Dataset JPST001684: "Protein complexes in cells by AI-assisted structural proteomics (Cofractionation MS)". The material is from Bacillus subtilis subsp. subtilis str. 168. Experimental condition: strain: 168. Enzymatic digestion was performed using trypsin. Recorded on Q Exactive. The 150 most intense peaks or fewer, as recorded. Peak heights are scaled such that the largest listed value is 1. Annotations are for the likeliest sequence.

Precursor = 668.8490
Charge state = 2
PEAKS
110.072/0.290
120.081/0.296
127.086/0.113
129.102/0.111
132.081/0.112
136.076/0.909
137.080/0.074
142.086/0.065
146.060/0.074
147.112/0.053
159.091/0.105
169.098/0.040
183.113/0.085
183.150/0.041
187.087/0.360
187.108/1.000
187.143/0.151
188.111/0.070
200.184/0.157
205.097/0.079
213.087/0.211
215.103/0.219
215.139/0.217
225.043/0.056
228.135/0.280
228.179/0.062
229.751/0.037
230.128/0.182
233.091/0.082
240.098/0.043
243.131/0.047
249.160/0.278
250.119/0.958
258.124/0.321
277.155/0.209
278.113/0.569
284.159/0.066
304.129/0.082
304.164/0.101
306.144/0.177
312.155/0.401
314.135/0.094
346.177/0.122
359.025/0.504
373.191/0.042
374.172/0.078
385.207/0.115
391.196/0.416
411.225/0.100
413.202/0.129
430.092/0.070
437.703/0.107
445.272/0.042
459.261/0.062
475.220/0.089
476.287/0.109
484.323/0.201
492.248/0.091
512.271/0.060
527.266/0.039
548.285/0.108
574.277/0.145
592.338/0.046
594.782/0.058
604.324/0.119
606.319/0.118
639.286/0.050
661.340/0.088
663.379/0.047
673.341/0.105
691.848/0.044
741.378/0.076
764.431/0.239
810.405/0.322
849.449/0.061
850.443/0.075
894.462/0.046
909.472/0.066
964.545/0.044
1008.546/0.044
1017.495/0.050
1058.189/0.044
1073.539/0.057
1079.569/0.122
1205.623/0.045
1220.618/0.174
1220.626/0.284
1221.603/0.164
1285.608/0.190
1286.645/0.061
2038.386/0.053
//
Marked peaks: 147.112 (y1), 445.272 (y4), 592.338 (y5), 663.379 (y6), 764.431 (y7), 964.545 (y9), 1079.569 (y10), 258.124 (b2), 129.102 (y1-H2O), 230.128 (a2), 120.081 (imm(F)), 159.091 (imm(W))
Rank 1: AWDSITAFGQLK
Conf.: 90%
Lower-ranked matches: none
Modified residues: none; Elemental formula: C62H93N15O18; Calculated monoisotopic mass: 1335.6823 Da; Explained intensity: 11%; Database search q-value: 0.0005; Organism: Bacillus subtilis; Measured neutral mass: 1335.683 Da; Stretches of unproven order: A1-W2, S4-I5, G9-L11